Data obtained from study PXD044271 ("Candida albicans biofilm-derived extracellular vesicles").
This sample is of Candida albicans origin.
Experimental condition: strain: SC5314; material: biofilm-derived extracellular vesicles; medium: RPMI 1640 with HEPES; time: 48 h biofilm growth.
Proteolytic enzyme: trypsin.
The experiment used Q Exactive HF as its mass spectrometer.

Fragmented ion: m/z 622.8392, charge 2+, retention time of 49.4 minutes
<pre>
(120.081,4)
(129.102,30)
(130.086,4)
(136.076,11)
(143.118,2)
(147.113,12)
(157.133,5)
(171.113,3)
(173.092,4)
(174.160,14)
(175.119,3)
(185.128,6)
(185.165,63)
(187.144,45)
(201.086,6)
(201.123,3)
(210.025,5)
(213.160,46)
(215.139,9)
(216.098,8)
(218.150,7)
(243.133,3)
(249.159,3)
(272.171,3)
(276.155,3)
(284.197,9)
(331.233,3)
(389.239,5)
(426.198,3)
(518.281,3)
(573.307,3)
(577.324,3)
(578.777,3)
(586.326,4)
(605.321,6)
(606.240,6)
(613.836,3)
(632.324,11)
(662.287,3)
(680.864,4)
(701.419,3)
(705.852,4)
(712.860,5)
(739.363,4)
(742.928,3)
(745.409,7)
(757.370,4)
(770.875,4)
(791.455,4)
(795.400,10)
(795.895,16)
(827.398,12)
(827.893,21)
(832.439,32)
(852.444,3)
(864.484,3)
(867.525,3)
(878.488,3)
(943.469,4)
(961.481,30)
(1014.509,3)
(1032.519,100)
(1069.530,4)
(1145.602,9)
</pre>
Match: VLAESLNEIEK, 0.99
Modifications: none
Elemental formula: C54H93N13O20
Calculated monoisotopic mass: 1243.6660 Da
Intensity explained: 63%
Bond coverage: 10 of 10
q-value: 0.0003
Protein match: ATP synthase subunit 4 (ATP4, Q59ZE0)
Position in protein: 218-228
Organism: Candida albicans
Peak labels: 147.113 -> y1; 276.155 -> y2; 389.239 -> y3; 518.281 -> y4; 632.324 -> y5; 745.409 -> y6; 832.439 -> y7; 961.481 -> y8; 1032.519 -> y9; 1145.602 -> y10; 573.307 -> y10++; 213.160 -> b2; 284.197 -> b3; 129.102 -> y1-H2O; 130.086 -> y1-NH3; 943.469 -> y8-H2O; 1014.509 -> y9-H2O; 185.165 -> a2; 613.836 -> p-H2O++; 157.133 -> internal-LA-CO; 173.092 -> internal-AE-CO; 185.128 -> internal-LA; 201.086 -> internal-AE; 201.123 -> internal-SL; 215.139 -> internal-EI-CO; 243.133 -> internal-EI